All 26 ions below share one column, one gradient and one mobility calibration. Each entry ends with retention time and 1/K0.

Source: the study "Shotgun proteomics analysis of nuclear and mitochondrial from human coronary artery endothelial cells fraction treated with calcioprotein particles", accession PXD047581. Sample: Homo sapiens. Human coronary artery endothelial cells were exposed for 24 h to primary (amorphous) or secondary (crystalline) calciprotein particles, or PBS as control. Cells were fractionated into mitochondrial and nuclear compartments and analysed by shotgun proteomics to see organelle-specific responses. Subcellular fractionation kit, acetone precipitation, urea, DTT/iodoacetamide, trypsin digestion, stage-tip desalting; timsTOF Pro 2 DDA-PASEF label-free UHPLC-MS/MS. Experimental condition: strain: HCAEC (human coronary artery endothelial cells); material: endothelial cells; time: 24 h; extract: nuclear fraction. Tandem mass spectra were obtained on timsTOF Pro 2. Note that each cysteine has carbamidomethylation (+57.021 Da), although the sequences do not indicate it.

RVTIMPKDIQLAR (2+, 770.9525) RT 22.7 min; 1/K0 = 1.053
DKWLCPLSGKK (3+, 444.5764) RT 16.6 min; 1/K0 = 0.733
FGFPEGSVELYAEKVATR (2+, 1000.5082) RT 40.8 min; 1/K0 = 1.304
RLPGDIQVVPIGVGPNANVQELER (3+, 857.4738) RT 42.0 min; 1/K0 = 0.952
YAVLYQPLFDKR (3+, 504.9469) RT 33.2 min; 1/K0 = 0.803
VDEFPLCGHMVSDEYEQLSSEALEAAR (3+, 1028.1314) RT 47.4 min; 1/K0 = 1.110
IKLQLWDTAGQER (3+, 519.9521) RT 28.9 min; 1/K0 = 0.782
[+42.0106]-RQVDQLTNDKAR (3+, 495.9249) RT 10.6 min; 1/K0 = 0.787
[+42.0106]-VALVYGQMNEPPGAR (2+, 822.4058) RT 41.5 min; 1/K0 = 1.125
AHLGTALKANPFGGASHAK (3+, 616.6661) RT 14.9 min; 1/K0 = 0.931
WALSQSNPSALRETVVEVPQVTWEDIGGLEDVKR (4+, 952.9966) RT 49.2 min; 1/K0 = 1.035
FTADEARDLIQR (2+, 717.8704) RT 25.1 min; 1/K0 = 1.012
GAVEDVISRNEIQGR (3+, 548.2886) RT 21.5 min; 1/K0 = 0.775
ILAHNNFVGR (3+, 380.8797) RT 13.1 min; 1/K0 = 0.726
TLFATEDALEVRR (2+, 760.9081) RT 28.1 min; 1/K0 = 1.053
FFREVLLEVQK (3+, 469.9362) RT 33.1 min; 1/K0 = 0.763
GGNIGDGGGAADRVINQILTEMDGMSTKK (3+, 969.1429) RT 49.4 min; 1/K0 = 1.159
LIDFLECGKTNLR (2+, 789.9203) RT 33.0 min; 1/K0 = 1.069
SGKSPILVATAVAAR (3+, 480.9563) RT 23.7 min; 1/K0 = 0.827
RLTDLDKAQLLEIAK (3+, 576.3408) RT 31.4 min; 1/K0 = 0.877
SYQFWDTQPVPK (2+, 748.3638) RT 32.5 min; 1/K0 = 0.987
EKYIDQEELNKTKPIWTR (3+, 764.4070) RT 23.2 min; 1/K0 = 0.985
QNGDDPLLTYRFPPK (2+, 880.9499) RT 33.8 min; 1/K0 = 1.095
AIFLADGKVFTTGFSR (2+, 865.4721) RT 39.6 min; 1/K0 = 1.177
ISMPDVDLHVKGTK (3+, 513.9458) RT 24.9 min; 1/K0 = 0.791
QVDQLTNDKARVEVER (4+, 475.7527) RT 13.6 min; 1/K0 = 0.814